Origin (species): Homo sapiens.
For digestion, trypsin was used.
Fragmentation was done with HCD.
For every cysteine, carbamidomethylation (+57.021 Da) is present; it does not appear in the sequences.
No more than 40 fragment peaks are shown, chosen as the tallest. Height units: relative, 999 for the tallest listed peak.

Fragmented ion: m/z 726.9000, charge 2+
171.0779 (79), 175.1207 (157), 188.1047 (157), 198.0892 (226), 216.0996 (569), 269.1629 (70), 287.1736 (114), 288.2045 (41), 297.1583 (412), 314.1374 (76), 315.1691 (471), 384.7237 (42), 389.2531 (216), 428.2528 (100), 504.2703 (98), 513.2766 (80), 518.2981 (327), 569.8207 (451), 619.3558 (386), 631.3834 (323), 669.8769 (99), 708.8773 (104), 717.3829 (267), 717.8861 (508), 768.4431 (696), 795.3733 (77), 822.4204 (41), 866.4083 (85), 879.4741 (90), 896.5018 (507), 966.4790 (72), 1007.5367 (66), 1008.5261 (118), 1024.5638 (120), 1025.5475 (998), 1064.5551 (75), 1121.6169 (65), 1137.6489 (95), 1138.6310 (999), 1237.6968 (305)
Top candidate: NTVLQ[Deamidated]QHLETLR (confidence 0.99)
Mods: deamidation on Q5
Molecular formula: C62H105N19O21
Protein match: High mobility group protein 20A (HMG20A, Q9NP66)
Organism: Homo sapiens
Measured neutral mass: 1451.785 Da
Peaks accounted for:
1138.63  y9
1025.55  y8
768.44  y6
216.10  b2
717.89  parent-H2O++
896.50  y7
315.17  b3
569.82  y9++
297.16  b3-H2O
619.36  y10++
518.30  y4
631.38  y5
1237.70  y10
198.09  b2-H2O
389.25  y3
175.12  y1
188.10  a2
1008.53  y8-NH3
287.17  a3
428.25  b4
669.88  y11++
504.27  y8-H2O++
879.47  y7-NH3
513.28  y8++
1064.56  b9
1007.54  y8-H2O
1121.62  y9-NH3
384.72  y6++
288.20  y2
822.42  b7